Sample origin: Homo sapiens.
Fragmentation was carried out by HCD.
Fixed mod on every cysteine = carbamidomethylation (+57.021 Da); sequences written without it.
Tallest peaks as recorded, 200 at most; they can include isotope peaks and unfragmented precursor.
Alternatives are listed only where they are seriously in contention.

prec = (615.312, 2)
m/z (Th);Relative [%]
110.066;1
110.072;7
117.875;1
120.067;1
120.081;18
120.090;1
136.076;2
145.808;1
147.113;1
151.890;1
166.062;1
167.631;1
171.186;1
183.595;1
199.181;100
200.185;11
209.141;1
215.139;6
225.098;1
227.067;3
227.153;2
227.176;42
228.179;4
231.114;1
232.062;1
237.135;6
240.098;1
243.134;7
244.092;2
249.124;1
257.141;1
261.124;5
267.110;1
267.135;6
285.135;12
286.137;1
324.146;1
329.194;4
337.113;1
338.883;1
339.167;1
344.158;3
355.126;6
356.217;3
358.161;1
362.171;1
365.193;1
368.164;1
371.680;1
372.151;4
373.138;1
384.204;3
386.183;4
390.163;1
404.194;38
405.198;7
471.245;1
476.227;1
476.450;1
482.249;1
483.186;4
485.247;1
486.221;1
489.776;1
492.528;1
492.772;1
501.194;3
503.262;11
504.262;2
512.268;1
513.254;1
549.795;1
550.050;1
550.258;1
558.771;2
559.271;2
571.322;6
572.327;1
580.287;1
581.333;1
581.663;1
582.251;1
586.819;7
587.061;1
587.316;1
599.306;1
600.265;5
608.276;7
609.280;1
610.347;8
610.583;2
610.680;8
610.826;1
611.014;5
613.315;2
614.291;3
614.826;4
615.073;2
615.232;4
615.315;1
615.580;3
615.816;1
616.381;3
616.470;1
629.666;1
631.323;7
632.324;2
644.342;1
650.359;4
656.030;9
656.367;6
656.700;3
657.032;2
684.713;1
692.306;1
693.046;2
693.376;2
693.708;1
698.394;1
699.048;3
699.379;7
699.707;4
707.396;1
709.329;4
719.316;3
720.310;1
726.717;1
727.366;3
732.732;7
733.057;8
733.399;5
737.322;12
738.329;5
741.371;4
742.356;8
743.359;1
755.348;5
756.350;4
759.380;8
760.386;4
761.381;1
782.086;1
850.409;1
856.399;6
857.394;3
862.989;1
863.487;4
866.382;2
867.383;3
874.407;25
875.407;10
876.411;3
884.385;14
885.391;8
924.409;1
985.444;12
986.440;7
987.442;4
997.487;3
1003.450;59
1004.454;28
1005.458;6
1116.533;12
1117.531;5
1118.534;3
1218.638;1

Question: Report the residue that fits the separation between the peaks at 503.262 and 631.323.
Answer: The difference is 128.061, which corresponds to glutamine (Q), residue mass 128.059.

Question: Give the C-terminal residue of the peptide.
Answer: That is threonine (T).

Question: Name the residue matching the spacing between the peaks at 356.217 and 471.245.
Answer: gap=115.028; residue=aspartate (D); residue mass=115.027

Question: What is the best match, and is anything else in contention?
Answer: LLEDQQVHFT (99%)

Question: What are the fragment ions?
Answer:
| m/z | ion |
|---|---|
| 110.072 | immonium H |
| 120.067 | y1 |
| 120.081 | immonium F |
| 199.181 | a2 |
| 200.185 | a2 isotope |
| 209.141 | int VH-CO |
| 215.139 | int LE-CO |
| 227.176 | b2 |
| 228.179 | b2 isotope |
| 237.135 | int VH |
| 243.134 | int LE |
| 244.092 | int DQ |
| 249.124 | y2-H2O |
| 257.141 | int HF-CO |
| 267.135 | y2 |
| 285.135 | int HF |
| 286.137 | int HF isotope |
| 355.126 | int EDQ-H2O |
| 356.217 | b3 |
| 358.161 | int LED |
| 365.193 | int QVH |
| 371.680 | y6-NH3++ |
| 372.151 | int DQQ |
| 373.138 | int EDQ |
| 384.204 | int VHF |
| 386.183 | y3-H2O |
| 404.194 | y3 |
| 405.198 | y3 isotope |
| 471.245 | b4 |
| 482.249 | b8++ |
| 485.247 | y4-H2O |
| 486.221 | int LEDQ |
| 501.194 | int EDQQ |
| 503.262 | y4 |
| 504.262 | y4 isotope |
| 550.258 | y9-NH3++ |
| 558.771 | y9++ |
| 559.271 | y9++ isotope |
| 599.306 | b5 |
| 613.315 | y5-H2O |
| 615.315 | precursor++ |
| 615.816 | precursor++ isotope |
| 631.323 | y5 |
| 632.324 | y5 isotope |
| 727.366 | b6 |
| 741.371 | y6-H2O |
| 742.356 | y6-NH3 |
| 743.359 | y6-NH3 isotope |
| 759.380 | y6 |
| 760.386 | y6 isotope |
| 856.399 | y7-H2O |
| 874.407 | y7 |
| 875.407 | y7 isotope |
| 876.411 | y7 2nd isotope |
| 985.444 | y8-H2O |
| 986.440 | y8-H2O isotope |
| 987.442 | y8-H2O 2nd isotope |
| 1003.450 | y8 |
| 1004.454 | y8 isotope |
| 1005.458 | y8 2nd isotope |
| 1116.533 | y9 |
| 1117.531 | y9 isotope |
| 1118.534 | y9 2nd isotope |

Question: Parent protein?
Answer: Ciliary neurotrophic factor (CNTF, P26441), residues 90 to 99.

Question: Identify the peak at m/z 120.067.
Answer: The peak at m/z 120.067 is the ion y1, which here means the last residue (T), charge 1+.

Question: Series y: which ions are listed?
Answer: y1, y2, y3, y4, y5, y6, y7, y8 and y9.